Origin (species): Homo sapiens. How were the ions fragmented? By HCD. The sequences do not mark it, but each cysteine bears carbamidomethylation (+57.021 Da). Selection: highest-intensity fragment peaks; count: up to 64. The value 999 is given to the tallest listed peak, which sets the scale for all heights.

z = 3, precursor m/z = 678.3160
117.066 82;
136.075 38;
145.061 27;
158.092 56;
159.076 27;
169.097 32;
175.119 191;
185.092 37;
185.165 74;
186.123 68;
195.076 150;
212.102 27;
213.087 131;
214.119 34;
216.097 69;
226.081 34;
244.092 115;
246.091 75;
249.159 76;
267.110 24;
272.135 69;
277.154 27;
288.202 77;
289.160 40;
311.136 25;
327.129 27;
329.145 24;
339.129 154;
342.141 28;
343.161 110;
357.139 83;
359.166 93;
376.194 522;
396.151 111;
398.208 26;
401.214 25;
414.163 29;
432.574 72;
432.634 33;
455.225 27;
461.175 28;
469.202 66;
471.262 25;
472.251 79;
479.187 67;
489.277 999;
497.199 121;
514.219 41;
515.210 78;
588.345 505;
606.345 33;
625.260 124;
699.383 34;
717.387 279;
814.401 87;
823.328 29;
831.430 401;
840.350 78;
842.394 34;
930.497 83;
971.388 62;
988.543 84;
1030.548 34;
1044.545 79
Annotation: 175.119 [y1] | 289.160 [y2] | 376.194 [y3] | 489.277 [y4] | 588.345 [y5] | 717.387 [y6] | 831.430 [y7] | 930.497 [y8] | 1044.545 [y9] | 213.087 [b2] | 357.139 [b4] | 414.163 [b5] | 515.210 [b6] | 158.092 [y1-NH3] | 272.135 [y2-NH3] | 359.166 [y3-NH3] | 471.262 [y4-H2O] | 472.251 [y4-NH3] | 699.383 [y6-H2O] | 814.401 [y7-NH3] | 195.076 [b2-H2O] | 339.129 [b4-H2O] | 396.151 [b5-H2O] | 497.199 [b6-H2O] | 625.260 [b7-H2O] | 840.350 [b9-H2O] | 971.388 [b10-H2O] | 185.092 [a2] | 329.145 [a4] | 117.066 [internal GS-CO] | 145.061 [internal GS] | 159.076 [internal TG] | 186.123 [internal NV-CO] | 214.119 [internal NV] | 216.097 [internal TN] | 226.081 [internal NE-H2O] | 244.092 [internal NE] | 246.091 [internal NM] | 343.161 [internal VNE]
Assignment: [Gln->pyro-Glu]-QTGSGTQTNMNVNEVISNR
How sure: confident
Modifications: cyclisation to pyroglutamate on the N-terminus | Precursor error: -0.9 ppm | Bonds covered: 13 of 18 | Protein match: Fumarate hydratase, mitochondrial (FH, P07954) | Observed mass: 2031.926 Da